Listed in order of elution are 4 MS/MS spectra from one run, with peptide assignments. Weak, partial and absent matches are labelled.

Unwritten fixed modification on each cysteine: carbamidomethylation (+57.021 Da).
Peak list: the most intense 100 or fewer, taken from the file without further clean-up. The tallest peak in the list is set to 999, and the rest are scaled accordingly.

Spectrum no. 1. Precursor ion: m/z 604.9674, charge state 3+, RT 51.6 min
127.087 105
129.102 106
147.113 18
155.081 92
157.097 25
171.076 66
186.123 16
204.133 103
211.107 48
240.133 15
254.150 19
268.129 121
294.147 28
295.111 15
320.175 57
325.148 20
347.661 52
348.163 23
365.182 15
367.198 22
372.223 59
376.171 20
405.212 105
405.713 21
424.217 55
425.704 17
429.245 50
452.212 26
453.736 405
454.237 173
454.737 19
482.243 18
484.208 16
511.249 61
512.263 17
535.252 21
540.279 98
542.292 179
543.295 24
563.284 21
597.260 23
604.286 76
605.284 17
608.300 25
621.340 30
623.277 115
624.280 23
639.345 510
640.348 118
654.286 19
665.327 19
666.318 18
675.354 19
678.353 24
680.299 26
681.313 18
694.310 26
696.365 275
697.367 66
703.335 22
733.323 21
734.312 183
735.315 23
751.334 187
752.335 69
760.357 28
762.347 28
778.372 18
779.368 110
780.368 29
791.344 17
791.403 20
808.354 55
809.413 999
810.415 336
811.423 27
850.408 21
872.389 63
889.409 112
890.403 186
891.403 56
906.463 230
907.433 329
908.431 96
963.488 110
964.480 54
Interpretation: LQDHARELQDLEAM[+15.9949]K
Reliability: 0.30
Matched peaks:
b8: 963.49
y1-H2O: 129.10
y2: 294.15
b7: 850.41
y1: 147.11
y8 2+: 482.24
b7 2+: 425.70
y3: 365.18

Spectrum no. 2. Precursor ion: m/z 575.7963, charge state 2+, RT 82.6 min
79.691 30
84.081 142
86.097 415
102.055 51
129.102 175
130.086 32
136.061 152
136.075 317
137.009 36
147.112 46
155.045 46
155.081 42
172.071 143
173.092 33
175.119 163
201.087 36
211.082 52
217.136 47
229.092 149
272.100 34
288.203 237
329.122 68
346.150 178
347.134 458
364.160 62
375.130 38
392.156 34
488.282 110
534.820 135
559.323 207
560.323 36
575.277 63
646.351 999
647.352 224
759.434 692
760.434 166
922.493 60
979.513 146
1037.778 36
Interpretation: unassigned

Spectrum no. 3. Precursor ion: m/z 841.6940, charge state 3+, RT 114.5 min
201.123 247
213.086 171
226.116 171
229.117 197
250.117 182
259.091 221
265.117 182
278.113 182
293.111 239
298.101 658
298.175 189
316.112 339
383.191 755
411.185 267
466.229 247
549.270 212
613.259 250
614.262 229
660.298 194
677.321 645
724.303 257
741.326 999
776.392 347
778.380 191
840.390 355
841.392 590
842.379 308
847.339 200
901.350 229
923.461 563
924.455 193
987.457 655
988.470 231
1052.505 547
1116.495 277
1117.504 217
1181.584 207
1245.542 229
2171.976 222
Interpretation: no peptide assigned

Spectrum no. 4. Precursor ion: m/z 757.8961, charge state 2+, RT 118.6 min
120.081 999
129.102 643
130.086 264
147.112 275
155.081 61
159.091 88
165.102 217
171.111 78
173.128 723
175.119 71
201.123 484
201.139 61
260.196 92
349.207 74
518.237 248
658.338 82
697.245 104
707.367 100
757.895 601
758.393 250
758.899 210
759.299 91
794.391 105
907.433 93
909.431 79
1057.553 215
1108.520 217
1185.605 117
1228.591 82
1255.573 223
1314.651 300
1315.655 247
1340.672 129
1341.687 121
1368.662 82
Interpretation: no reliable match

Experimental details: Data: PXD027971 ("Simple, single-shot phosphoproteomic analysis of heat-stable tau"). The study covers Macaca mulatta and Rattus norvegicus. Recorded for this sample: material: dorsolateral prefrontal cortex; time: 7 years of age; age group: young; extract: heat-stable fraction, total lysate (unenriched). The peptides result from digestion with trypsin. Measured on Q Exactive.